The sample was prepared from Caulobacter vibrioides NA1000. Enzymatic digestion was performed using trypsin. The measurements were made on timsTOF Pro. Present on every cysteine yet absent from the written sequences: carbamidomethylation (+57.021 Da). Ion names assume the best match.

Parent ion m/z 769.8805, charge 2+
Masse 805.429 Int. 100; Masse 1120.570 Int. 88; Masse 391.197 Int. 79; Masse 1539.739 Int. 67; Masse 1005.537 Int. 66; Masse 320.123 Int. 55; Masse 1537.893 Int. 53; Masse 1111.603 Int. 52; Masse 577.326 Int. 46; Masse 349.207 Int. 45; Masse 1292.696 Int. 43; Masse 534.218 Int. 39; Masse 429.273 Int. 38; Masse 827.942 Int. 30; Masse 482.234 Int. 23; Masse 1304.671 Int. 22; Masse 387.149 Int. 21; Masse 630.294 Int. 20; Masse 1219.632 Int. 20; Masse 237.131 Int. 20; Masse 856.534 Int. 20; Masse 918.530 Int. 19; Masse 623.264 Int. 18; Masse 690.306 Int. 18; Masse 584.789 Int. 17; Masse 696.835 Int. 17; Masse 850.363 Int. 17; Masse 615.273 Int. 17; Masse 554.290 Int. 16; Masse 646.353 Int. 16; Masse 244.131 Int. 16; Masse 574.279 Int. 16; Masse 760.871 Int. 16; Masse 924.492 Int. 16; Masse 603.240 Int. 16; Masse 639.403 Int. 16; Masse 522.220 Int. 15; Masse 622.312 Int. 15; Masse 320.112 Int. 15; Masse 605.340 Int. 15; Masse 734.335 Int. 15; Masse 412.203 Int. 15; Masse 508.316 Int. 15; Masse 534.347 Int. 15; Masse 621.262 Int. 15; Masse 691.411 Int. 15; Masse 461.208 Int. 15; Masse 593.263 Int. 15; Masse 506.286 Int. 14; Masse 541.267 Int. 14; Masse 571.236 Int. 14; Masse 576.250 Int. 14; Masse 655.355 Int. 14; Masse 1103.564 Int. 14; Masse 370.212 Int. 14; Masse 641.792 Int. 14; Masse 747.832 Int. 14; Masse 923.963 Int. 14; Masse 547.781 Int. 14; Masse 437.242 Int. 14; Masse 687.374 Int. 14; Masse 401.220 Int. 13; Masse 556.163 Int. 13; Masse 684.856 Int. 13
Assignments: y3 (349.207), y7 (805.429), y9 (1005.537), y10 (1120.570), y11 (1219.632), b3 (320.123), b5 (534.218), b7 (734.335), b6-H2O (603.240), prec-H2O++ (760.871), GDVD internal (387.149)
Interpretation: FGDVDSIDIEVTTK (99%)
Formula: C67H107N15O26 | Monoisotopic mass: 1537.7512 Da | Error: -3.1 ppm | Backbone bonds with an ion: 5 of 13 | Precursor neutral mass: 1537.746 Da